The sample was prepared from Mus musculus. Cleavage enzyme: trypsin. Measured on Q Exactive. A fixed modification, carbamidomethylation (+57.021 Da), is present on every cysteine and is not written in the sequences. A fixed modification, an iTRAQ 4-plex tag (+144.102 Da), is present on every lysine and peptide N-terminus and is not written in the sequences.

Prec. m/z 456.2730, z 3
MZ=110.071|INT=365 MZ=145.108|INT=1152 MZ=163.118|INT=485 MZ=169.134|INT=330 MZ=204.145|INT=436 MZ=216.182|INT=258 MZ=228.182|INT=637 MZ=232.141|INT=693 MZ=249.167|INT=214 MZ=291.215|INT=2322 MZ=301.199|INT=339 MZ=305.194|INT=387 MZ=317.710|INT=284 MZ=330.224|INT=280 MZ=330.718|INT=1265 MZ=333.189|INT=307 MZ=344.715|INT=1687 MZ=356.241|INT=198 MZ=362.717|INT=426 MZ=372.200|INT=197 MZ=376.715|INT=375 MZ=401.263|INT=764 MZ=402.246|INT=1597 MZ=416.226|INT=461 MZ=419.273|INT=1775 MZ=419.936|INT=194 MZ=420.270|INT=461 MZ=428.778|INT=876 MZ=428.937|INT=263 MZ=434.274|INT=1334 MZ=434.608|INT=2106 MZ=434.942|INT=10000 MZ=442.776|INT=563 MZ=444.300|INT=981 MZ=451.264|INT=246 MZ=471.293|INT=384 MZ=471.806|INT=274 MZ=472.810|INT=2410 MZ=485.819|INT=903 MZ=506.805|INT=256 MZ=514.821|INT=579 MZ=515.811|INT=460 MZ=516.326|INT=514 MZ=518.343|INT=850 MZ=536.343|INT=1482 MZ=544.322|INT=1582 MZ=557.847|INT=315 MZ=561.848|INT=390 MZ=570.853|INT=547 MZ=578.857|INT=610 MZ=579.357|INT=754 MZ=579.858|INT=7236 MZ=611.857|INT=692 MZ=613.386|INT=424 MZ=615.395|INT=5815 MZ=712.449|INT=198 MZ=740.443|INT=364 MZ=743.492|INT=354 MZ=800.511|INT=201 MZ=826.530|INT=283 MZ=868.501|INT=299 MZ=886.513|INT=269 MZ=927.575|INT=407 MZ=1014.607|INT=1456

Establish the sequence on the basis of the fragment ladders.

Neutral precursor mass: 1365.797 Da, from m/z 456.2730 at charge 3+.

Take water plus a proton (19.018) as the start and read the y series from the C-terminus:
y1 291.215: +272.197 = K(+144.10)
y2 419.273: +128.058 = Q
y3 518.343: +99.070 = V
y4 615.395: +97.052 = P
Whole peptide (MH+) minus the last y ion: 751.41 = residues left unassigned

Take a proton (1.007) as the start and read the b series from the N-terminus:
b1 232.141: +231.134 = S with the terminal +144.10
b2 333.189: +101.048 = T

The complement of y 615.395 lies 419.23 from b 333.189: maybe K(+144.10) + M(+15.99); order not shown

Putting the steps together: ST[gap 419.23]PVQK. This is not a full sequence.

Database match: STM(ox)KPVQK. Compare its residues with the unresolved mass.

Gap 419.23 -> M(ox)K(itraq4) (419.232)
The peptide's calculated mass is 1365.802 Da.

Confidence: very strong
Peak annotations: 145.11 intact tag, 204.15 a_1, 232.14 b_1, 291.22 y_1, 305.19 a_2, 333.19 b_2, 376.72 b_4^2, 401.26 y_2-H2O, 402.25 y_2-NH3, 416.23 b_3-CH4SO, 419.27 y_2, 434.94 p-CH4SO^3, 444.30 y_5^2, 518.34 y_3, 615.40 y_4